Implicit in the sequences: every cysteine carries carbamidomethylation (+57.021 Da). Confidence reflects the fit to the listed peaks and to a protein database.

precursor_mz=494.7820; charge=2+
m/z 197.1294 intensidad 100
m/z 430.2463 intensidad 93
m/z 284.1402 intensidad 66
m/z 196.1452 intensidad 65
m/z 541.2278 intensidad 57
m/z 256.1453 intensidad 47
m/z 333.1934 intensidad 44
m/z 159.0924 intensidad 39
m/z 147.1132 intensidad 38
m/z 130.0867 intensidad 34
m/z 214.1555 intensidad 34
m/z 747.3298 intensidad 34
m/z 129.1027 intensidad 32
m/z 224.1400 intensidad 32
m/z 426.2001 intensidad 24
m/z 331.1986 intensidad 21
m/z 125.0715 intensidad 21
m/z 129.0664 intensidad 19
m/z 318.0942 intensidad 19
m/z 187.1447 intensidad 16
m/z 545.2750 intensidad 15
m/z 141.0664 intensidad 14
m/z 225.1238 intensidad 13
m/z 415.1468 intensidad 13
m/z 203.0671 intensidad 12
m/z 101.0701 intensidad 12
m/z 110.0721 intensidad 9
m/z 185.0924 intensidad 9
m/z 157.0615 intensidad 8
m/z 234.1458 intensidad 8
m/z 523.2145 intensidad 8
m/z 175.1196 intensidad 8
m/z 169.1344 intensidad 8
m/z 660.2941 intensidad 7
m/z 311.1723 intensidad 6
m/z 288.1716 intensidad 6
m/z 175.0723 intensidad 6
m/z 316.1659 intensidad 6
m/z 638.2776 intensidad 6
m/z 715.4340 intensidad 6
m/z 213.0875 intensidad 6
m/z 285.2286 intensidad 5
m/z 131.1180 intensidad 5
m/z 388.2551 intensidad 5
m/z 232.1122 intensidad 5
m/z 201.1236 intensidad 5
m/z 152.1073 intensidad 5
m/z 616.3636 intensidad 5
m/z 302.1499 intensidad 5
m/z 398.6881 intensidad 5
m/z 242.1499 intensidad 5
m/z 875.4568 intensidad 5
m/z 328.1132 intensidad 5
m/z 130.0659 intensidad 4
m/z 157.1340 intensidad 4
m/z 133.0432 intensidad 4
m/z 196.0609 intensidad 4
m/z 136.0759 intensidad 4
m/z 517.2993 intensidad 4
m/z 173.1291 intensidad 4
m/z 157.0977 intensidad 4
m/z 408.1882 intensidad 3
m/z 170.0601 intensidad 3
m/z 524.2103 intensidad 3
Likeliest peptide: ICVVEGALK [probable, 90%]
Mods: only the fixed ones
Matched intensity: 12%
Bond coverage: 6 of 8
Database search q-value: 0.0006
Order taken from the database: G6-L8
Fragment annotation: y1 147.1132 | y4 388.2551 | y5 517.2993 | y6 616.3636 | y7 715.4340 | y8 875.4568 | y1-18 129.1027 | y1-17 130.0867 | imm(C(cam)) 133.0432
Probably co-isolated: QLSDDPWK (2+, m/z 494.74): b2 242.1499 | y2 333.1934 | y3 430.2463 | y4 545.2750 | y5 660.2941 | y6 747.3298

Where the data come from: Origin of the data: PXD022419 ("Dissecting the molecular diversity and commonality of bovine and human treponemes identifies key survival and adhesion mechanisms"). Sample conditions: organism: Treponema sp. T19; material: cell pellet. The peptides come from proteins digested with trypsin. For these measurements the instrument was Q Exactive.